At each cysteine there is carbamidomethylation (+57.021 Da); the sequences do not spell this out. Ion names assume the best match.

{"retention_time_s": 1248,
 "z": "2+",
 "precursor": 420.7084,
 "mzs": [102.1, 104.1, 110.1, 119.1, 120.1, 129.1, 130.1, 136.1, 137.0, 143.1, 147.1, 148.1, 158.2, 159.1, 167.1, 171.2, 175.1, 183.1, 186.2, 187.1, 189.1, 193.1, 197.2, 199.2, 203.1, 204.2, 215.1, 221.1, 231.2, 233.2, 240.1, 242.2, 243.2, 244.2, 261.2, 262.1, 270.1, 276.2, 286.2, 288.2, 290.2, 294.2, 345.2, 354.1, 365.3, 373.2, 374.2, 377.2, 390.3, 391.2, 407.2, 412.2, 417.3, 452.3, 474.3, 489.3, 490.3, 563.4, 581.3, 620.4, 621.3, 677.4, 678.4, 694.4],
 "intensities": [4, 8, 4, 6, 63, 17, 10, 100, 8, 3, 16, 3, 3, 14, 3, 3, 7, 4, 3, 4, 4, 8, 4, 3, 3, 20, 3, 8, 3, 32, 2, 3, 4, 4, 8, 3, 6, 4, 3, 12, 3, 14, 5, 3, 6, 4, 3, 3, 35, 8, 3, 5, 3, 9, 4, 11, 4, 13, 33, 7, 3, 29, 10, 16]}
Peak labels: M immonium 104.1, y1-H2O+ 129.1, y1+ 147.1, W immonium 159.1, y2-H2O+ 186.2, y2-NH3+ 187.1, a2+ 193.1, b2-H2O+ 203.1, y2+ 204.2, b2+ 221.1, y3-NH3+ 373.2, y3+ 390.3, y3+ 13C 391.2, y4+ 489.3, y4+ 13C 490.3, y5+ 620.4, y5+ 13C 621.3, y6+ 677.4, y6+ 13C 678.4, b6+ 694.4
Call: YGMVWGK 0.99
Mods: none; Monoisotopic mass: 839.4000 Da; Precursor mass error: +2.7 ppm; Explained intensity: 35%

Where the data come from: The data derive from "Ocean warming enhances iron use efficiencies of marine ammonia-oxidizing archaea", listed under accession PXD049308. The biological material was derived from Nitrosopumilus maritimus SCM1. Experimental condition: strain: SCM1; material: whole cells; medium: trace metal clean medium with 1 mM ammonia. Proteolysis: trypsin. Instrument used: Orbitrap Fusion. Fragments were measured at unit resolution, so match them within 0.5 m/z.